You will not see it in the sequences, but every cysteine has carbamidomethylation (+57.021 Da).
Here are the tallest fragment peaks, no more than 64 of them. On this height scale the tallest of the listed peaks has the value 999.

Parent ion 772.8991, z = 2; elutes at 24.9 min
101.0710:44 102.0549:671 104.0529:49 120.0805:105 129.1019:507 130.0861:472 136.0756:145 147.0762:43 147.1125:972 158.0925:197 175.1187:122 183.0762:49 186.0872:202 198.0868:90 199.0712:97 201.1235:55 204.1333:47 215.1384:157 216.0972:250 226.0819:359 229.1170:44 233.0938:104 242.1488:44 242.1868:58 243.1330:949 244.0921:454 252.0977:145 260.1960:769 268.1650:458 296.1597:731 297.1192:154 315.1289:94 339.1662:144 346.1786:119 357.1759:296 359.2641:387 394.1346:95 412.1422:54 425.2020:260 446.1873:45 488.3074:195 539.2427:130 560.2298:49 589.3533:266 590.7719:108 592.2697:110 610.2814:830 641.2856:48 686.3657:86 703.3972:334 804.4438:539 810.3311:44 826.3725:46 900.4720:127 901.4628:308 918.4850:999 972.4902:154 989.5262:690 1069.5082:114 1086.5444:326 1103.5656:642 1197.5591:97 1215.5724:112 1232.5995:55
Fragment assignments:
mz,ion
101.0710,a1
102.0549,Imm-E
129.1019,y1-H2O
130.0861,y1-NH3
147.1125,y1
158.0925,int(NA-CO)
183.0762,b2-NH3
186.0872,int(NA)
198.0868,int(NT-H2O)
201.1235,int(EV-CO)
215.1384,int(LE-CO)
216.0972,int(NT)
226.0819,int(EN-H2O)
229.1170,int(EV)
242.1868,y2-H2O
243.1330,int(LE)
244.0921,int(EN)
260.1960,y2
296.1597,b3-NH3
297.1192,int(ENA-H2O)
315.1289,int(ENA)
339.1662,int(LEN-H2O)
357.1759,int(LEN)
359.2641,y3
425.2020,b4-NH3
446.1873,int(TNTE)
488.3074,y4
539.2427,b5-NH3
589.3533,y5
610.2814,b6-NH3
686.3657,y6-NH3
703.3972,y6
804.4438,y7
900.4720,y8-H2O
901.4628,y8-NH3
918.4850,y8
972.4902,y9-NH3
989.5262,y9
1086.5444,y10-NH3
1103.5656,y10
1215.5724,y11-NH3
1232.5995,y11
Hits:
- QALENANTNTEVLK | very strong, 99%
Mods: none | Theoretical neutral mass: 1543.7842 Da | Intensity explained: 86% | Backbone bonds with an ion: 11 of 13 | Protein match: Putative charged multivesicular body protein 4B-like protein CHMP4BP1 (CHMP4BP1, P59074) | Location: 54-67 | Organism: Homo sapiens | Observed mass: 1543.784 Da

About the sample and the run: Biological source: Homo sapiens. The sample: run type: fraction series; material: post-mortem brain tissue; clinical group: dementia; fraction: ERLIC fraction 11. Spectra were acquired by HCD fragmentation.